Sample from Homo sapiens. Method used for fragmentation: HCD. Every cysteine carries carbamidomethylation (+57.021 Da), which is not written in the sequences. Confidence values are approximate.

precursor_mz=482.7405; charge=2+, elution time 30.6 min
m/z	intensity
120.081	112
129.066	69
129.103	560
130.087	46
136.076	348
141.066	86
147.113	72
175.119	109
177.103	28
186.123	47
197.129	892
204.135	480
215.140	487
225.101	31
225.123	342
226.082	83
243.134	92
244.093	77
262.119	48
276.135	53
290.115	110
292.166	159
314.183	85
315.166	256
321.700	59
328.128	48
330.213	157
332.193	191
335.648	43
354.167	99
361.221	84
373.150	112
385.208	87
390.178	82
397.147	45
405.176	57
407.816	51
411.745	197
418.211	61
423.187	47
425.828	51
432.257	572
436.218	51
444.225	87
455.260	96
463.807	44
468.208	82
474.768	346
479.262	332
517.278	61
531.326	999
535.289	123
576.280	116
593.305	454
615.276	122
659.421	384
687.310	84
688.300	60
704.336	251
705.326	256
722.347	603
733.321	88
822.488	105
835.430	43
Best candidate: ELENFQGK
Confidence in the match: high, 99%
PTMs: none; Chemical formula: C42H65N11O15; Precursor mass error: +0.3 ppm; Cleavages seen: 7 of 7; Organism: Homo sapiens; Observed mass: 963.466 Da; Residues whose order the peaks leave open: none
Ions assigned:
120.081	112	immonium F
129.066	69	unknown
129.103	560	y1-H2O
130.087	46	y1-NH3
136.076	348	unknown
141.066	86	unknown
147.113	72	y1
175.119	109	unknown
177.103	28	unknown
186.123	47	y2-H2O
197.129	892	unknown
204.135	480	y2
215.140	487	a2
225.101	31	unknown
225.123	342	b2-H2O
226.082	83	unknown
243.134	92	b2
244.093	77	unknown
262.119	48	unknown
276.135	53	unknown
290.115	110	unknown
292.166	159	unknown
314.183	85	y3-H2O
315.166	256	y3-NH3
321.700	59	unknown
328.128	48	unknown
330.213	157	unknown
332.193	191	y3
335.648	43	unknown
354.167	99	b3-H2O
361.221	84	unknown
373.150	112	unknown
385.208	87	unknown
390.178	82	internal NFQ
397.147	45	unknown
405.176	57	unknown
407.816	51	unknown
411.745	197	unknown
418.211	61	unknown
423.187	47	unknown
425.828	51	unknown
432.257	572	unknown
436.218	51	unknown
444.225	87	unknown
455.260	96	unknown
463.807	44	unknown
468.208	82	b4-H2O
474.768	346	unknown
479.262	332	y4
517.278	61	unknown
531.326	999	unknown
535.289	123	unknown
576.280	116	y5-NH3
593.305	454	y5
615.276	122	b5-H2O
659.421	384	unknown
687.310	84	unknown
688.300	60	unknown
704.336	251	y6-H2O
705.326	256	y6-NH3
722.347	603	y6
733.321	88	unknown
822.488	105	unknown
835.430	43	y7